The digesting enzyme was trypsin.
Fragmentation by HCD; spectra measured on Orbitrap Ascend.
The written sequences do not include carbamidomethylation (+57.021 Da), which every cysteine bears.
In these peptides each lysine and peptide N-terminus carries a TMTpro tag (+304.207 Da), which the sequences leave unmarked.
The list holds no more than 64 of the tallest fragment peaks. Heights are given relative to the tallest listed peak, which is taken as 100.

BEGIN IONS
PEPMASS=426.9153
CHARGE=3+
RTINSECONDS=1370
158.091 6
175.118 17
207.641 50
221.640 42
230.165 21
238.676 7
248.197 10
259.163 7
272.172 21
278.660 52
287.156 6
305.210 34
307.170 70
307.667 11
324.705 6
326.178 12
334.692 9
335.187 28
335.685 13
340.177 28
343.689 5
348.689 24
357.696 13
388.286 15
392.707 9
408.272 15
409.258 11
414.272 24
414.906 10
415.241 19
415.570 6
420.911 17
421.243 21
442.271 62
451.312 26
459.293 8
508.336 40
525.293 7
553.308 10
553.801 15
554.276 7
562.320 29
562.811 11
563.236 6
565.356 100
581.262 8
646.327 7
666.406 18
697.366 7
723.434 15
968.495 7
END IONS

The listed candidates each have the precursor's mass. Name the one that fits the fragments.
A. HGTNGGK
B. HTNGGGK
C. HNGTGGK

C; HNGTGGK.

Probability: 0.99
Assigned peaks: b1++ = 221.640; b2++ = 278.660; cleaved tag = 305.210; b3++ = 307.170; y4-H2O++ = 324.705; b4-H2O++ = 348.689; b4++ = 357.696; a1+ = 414.272; p-H2O+++ = 420.911; p-NH3+++ = 421.243; b1+ = 442.271; y1+ = 451.312; y2+ = 508.336; y3+ = 565.356; y4+ = 666.406; b4-NH3+ = 697.366; y5+ = 723.434